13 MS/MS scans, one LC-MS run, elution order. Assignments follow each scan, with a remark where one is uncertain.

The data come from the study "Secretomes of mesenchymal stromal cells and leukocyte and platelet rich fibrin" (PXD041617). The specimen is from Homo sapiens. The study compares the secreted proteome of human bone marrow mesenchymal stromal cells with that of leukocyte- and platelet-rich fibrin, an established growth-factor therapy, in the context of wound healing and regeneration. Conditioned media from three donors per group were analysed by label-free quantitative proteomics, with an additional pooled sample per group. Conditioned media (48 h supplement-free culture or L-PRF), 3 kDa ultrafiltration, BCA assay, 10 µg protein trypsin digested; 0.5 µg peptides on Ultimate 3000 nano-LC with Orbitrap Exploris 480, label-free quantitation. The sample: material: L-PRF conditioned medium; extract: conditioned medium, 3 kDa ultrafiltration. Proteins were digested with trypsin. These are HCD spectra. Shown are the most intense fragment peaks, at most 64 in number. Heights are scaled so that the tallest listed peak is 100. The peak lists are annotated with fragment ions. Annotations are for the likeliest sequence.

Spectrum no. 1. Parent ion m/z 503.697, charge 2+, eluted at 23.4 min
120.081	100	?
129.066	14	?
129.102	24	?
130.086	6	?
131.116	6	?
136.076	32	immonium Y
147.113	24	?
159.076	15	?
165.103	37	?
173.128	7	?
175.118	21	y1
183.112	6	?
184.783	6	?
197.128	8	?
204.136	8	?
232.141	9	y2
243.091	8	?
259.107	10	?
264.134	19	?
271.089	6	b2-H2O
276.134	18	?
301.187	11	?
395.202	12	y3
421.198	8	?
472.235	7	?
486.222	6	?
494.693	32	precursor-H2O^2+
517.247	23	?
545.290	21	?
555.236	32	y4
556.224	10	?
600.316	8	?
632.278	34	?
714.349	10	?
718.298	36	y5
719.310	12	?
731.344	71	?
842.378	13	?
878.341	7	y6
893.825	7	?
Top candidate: QC[+57.0215]YC[+57.0215]YGR (99%)

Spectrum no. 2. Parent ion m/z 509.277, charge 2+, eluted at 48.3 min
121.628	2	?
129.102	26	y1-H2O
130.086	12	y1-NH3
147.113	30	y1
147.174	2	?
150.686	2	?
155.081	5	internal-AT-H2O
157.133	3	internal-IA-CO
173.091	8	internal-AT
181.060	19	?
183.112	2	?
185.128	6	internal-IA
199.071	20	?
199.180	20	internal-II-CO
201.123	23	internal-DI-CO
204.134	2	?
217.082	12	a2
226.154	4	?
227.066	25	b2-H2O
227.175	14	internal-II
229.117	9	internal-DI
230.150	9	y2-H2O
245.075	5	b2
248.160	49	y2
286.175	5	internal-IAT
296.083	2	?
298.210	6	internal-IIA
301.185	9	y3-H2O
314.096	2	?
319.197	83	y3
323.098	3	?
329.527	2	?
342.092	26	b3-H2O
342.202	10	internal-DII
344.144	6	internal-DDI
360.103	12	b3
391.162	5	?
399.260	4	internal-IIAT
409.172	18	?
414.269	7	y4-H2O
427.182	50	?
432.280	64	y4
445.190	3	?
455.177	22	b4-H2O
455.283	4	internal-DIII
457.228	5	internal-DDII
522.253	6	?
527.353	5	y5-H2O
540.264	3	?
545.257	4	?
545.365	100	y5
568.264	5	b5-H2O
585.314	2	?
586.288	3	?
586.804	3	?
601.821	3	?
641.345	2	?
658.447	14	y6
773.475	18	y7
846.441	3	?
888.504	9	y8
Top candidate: EDDIIIATK (99%)

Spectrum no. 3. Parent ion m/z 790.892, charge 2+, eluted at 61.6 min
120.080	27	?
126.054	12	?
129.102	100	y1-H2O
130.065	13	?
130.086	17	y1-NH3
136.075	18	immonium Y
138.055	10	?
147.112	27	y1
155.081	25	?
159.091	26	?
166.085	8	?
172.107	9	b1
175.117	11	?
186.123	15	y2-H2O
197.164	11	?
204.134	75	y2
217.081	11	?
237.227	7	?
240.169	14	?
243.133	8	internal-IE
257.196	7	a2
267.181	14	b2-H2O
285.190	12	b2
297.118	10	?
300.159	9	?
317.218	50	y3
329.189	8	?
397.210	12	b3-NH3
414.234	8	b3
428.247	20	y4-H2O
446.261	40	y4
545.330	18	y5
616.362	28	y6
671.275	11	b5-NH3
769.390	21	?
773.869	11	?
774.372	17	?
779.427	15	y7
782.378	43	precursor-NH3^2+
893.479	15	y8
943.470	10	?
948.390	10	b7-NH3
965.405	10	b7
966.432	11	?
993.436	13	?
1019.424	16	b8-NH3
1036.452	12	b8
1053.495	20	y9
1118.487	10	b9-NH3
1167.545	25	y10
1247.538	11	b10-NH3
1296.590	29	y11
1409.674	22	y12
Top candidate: [+43.0058]-KIENC[+57.0215]NYAVELGK (45%); alternatively [+43.0058]-KLENC[+57.0215]NYAVELGK (45%)
The sequence fits with Ile and with Leu.

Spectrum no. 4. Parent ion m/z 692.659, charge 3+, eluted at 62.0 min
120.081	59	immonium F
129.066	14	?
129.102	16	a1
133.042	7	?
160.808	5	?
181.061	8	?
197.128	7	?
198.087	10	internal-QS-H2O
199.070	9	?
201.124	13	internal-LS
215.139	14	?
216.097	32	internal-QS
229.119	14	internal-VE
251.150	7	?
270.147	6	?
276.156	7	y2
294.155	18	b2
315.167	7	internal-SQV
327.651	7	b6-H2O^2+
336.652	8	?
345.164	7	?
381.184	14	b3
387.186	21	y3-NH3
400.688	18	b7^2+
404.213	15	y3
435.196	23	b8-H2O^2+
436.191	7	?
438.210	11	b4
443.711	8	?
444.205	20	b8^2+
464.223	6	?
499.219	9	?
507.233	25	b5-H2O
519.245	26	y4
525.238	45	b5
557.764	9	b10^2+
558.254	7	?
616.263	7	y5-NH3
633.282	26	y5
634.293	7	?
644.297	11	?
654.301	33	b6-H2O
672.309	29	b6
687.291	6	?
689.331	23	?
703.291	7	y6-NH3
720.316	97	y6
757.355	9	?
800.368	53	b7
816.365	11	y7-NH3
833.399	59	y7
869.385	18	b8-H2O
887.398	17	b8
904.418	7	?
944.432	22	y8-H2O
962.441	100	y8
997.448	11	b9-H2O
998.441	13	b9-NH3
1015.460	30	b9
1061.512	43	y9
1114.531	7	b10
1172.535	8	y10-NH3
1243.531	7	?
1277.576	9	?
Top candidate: [+43.0058]-IHSGSFQSQVELSNDQEK (85%)

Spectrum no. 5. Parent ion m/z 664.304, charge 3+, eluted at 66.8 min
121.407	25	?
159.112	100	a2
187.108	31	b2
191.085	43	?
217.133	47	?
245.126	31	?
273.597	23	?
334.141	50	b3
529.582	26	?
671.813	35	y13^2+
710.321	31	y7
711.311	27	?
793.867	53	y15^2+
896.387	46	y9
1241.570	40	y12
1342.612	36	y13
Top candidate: SVM[+15.9949]APFTMTIDAHTN[-17.0265]GNGK (20%); alternatively SVM[+15.9949]APFTMTIDAHTNGN[-17.0265]GK (20%)
Same sequence; the site is what is uncertain.

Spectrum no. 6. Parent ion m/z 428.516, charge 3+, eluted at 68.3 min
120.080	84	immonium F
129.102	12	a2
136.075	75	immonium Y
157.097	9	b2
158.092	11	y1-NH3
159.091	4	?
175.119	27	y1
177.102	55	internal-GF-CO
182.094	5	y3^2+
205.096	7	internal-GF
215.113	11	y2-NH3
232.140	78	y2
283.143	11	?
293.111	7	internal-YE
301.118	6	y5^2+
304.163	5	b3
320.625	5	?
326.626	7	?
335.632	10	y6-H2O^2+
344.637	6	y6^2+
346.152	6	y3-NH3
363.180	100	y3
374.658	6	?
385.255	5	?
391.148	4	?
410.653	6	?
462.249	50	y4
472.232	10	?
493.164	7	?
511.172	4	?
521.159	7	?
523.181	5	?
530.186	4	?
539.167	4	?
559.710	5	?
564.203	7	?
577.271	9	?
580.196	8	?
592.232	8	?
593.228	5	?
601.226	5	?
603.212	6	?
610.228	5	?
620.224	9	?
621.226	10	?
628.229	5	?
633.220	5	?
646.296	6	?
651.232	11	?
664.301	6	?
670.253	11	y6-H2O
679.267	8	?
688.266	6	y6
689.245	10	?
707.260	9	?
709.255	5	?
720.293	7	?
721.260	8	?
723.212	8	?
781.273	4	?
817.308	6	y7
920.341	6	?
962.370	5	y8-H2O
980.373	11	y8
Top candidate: VGFYESDVMGR + an aluminium ion in place of three protons (+23.958 Da) (site open) (90%)

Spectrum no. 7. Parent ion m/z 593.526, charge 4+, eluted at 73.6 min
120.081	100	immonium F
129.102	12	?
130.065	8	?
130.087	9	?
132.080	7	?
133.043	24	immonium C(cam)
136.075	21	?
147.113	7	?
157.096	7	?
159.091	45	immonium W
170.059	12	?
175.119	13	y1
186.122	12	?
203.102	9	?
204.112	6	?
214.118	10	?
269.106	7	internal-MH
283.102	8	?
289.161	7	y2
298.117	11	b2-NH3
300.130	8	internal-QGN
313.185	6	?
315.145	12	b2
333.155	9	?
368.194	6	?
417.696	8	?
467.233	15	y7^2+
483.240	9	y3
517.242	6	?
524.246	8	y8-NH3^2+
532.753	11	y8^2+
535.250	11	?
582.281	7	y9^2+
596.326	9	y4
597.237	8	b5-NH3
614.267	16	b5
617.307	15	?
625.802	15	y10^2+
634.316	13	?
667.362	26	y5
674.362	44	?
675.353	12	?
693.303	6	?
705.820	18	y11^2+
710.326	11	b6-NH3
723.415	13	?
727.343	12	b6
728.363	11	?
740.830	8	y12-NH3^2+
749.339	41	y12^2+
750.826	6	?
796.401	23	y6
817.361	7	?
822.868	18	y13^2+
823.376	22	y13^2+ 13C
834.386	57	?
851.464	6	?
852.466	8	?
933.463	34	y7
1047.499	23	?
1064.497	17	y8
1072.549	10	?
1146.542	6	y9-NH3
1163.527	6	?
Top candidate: WQQGNIFSC[+57.0215]SVMHEALH[+57.0215]NR (90%)

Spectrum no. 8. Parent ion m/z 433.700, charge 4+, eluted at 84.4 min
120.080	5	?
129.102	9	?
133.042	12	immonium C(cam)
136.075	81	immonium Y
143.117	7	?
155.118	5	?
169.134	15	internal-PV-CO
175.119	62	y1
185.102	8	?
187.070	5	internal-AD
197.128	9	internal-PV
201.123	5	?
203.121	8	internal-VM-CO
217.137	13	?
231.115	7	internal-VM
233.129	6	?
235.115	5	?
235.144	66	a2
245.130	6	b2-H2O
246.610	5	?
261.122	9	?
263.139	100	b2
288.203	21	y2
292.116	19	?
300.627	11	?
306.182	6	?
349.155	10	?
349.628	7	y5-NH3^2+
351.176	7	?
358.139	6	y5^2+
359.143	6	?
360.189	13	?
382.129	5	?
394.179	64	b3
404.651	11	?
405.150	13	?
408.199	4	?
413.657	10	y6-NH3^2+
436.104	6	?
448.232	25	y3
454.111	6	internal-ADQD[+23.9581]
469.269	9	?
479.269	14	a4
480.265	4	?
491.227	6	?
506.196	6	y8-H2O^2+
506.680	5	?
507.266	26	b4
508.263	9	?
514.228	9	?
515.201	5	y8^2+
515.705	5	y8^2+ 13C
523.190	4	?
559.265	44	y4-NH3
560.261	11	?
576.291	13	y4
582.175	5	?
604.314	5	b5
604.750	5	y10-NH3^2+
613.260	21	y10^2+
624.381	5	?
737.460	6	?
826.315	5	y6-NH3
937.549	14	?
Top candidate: YVMLPVADQDQC[+57.0215]IR plus an aluminium ion in place of three protons (+23.958 Da), site not determined (90%)

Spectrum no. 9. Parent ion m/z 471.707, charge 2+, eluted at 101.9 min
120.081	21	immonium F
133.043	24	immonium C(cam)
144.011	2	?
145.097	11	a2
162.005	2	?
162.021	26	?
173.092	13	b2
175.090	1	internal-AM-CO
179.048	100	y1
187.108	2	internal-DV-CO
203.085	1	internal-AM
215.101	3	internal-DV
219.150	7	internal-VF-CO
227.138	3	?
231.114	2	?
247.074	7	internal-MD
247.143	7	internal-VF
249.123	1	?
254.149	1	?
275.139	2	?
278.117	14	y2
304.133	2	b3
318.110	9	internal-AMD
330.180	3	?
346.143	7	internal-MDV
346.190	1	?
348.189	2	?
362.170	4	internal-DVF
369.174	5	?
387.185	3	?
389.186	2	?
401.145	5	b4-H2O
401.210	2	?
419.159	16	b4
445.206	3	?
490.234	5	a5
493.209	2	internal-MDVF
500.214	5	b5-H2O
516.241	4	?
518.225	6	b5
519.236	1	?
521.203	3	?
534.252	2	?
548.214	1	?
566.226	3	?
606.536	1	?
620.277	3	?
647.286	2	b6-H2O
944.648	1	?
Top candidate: TAMDVFVC[+57.0215] (99%)

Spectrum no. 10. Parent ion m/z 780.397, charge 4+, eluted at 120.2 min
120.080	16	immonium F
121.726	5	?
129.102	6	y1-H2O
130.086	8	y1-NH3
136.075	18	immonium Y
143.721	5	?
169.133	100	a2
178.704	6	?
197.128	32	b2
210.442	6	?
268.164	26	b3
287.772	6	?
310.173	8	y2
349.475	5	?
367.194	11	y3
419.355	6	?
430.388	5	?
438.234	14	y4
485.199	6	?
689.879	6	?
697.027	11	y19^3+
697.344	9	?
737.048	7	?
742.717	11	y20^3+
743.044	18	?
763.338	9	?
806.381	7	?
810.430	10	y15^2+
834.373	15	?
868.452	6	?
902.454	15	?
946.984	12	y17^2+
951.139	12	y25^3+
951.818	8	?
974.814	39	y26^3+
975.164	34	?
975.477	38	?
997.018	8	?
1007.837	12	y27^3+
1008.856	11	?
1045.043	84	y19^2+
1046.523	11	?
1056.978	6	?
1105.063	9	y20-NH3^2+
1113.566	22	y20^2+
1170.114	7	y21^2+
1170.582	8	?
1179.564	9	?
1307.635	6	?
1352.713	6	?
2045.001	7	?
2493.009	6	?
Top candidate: PVAFSDYIHPVC[+57.0215]LPDRETAASLLQAGYK (90%)

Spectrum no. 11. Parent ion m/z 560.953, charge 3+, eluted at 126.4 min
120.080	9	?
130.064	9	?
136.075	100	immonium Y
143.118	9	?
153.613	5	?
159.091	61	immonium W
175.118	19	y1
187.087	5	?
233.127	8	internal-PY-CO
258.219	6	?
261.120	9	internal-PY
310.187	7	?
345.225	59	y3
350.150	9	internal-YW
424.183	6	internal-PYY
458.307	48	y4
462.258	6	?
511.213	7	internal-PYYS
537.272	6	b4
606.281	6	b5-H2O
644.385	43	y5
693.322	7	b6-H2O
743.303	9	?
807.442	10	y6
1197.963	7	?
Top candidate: LPYYSSYYWIGIR (99%)

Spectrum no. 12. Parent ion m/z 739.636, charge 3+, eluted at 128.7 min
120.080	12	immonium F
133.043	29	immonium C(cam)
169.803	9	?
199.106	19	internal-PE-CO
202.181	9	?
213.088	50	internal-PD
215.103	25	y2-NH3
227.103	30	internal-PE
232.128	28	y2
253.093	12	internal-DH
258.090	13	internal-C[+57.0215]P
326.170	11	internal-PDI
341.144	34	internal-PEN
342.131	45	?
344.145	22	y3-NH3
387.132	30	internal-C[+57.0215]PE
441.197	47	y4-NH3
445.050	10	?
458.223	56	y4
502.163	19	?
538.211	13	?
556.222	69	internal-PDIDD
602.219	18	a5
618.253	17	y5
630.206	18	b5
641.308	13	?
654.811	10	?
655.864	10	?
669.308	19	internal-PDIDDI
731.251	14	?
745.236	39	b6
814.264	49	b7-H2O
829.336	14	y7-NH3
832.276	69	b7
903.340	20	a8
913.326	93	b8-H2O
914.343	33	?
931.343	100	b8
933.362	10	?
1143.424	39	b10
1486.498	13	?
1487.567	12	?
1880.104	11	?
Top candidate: DDFDHDSVPDIDDIC[+57.0215]PENV (90%)

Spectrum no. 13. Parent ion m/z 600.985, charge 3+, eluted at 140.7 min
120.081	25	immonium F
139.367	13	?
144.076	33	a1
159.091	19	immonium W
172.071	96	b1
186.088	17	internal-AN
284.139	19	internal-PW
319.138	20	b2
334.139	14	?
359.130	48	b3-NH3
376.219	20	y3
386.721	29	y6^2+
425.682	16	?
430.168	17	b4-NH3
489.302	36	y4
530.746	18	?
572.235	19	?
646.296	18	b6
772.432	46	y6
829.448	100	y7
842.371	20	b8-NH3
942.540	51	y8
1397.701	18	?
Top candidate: [+43.0058]-QFGAQANVIGPWIQTK (85%)